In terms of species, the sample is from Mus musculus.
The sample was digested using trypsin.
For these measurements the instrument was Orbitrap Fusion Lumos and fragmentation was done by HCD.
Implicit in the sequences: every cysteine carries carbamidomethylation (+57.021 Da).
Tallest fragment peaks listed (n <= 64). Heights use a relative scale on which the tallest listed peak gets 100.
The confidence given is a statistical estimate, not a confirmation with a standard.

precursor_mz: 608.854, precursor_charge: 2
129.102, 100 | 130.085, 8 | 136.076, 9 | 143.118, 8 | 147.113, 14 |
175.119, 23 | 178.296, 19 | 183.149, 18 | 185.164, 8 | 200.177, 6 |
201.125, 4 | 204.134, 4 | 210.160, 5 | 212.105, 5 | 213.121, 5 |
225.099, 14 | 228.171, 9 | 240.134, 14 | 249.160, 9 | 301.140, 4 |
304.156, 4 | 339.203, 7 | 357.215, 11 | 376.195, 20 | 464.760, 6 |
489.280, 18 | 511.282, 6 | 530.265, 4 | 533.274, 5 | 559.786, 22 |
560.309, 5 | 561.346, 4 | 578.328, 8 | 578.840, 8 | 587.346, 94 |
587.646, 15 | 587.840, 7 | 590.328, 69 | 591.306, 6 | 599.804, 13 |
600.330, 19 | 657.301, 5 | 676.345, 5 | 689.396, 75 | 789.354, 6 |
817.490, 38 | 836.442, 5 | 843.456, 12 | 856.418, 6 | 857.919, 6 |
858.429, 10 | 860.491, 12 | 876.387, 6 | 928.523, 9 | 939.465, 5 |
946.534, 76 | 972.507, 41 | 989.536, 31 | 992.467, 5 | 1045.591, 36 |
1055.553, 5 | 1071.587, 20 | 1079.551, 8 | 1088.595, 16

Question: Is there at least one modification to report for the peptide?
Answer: Yes, modified as follows: carbamylation on K4.

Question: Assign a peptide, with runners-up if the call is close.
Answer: KVEK(carb)VTISNR
Certainty: 0.90

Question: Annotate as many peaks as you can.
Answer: [(689.396, "y6"), (590.328, "y5"), (972.507, "y8-NH3"), (989.536, "y8"), (175.119, "y1"), (1071.587, "y9-NH3"), (376.195, "y3"), (489.280, "y4"), (1088.595, "y9"), (860.491, "y7"), (357.215, "b3"), (228.171, "b2"), (339.203, "b3-H2O"), (200.177, "a2"), (511.282, "b4-NH3"), (210.160, "b2-H2O")]

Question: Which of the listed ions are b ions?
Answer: b2 and b3.

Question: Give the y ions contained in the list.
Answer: y1, y3, y4, y5, y6, y7, y8 and y9.

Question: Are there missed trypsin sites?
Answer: Yes; the enzyme missed 1, after K1.

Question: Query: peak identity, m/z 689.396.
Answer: The peak at m/z 689.396 comes from y6, that is, the last 6 residues (VTISNR), charge 1+.